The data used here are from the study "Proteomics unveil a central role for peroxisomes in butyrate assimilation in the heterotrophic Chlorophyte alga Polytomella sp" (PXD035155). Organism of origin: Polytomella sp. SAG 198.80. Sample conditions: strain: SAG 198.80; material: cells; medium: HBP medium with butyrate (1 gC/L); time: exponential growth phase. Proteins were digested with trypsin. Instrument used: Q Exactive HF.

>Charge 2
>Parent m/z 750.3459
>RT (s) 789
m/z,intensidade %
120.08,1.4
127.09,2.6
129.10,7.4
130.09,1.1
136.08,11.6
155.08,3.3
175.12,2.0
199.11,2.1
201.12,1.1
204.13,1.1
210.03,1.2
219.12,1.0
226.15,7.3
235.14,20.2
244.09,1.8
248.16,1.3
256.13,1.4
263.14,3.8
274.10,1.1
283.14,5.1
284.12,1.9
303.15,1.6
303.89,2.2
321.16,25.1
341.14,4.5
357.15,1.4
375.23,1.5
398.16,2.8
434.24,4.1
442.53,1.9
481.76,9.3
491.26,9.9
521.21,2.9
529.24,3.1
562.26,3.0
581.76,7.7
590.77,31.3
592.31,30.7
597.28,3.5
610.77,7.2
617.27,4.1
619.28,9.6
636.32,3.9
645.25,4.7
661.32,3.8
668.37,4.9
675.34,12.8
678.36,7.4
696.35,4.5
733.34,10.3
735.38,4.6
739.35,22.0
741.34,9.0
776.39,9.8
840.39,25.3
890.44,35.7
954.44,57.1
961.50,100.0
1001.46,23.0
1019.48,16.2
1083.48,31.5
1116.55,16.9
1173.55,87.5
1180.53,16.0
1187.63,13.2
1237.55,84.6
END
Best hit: VYGPENTM[+15.9949]TGIC[+71.0371]K
Confidence: likely, 75%
Peak annotations: 127.09 = internal-GP-CO, 129.10 = y1-H2O, 130.09 = y1-NH3, 136.08 = imm(Y), 155.08 = internal-GP, 235.14 = a2, 244.09 = internal-EN, 263.14 = b2, 284.12 = internal-GPE, 303.15 = y2-H2O, 321.16 = y2, 341.14 = internal-PEN, 398.16 = internal-GPEN, 434.24 = y3, 491.26 = y4, 581.76 = y10-H2O^2+, 590.77 = y10^2+, 592.31 = y5, 610.77 = y11-NH3^2+, 619.28 = y11^2+, 675.34 = y6-CH4SO, 739.35 = y6, 741.34 = p-H2O^2+, 776.39 = y7-CH4SO, 840.39 = y7, 890.44 = y8-CH4SO, 954.44 = y8, 1019.48 = y9-CH4SO, 1083.48 = y9, 1173.55 = y11-CH4SO, 1180.53 = y10, 1237.55 = y11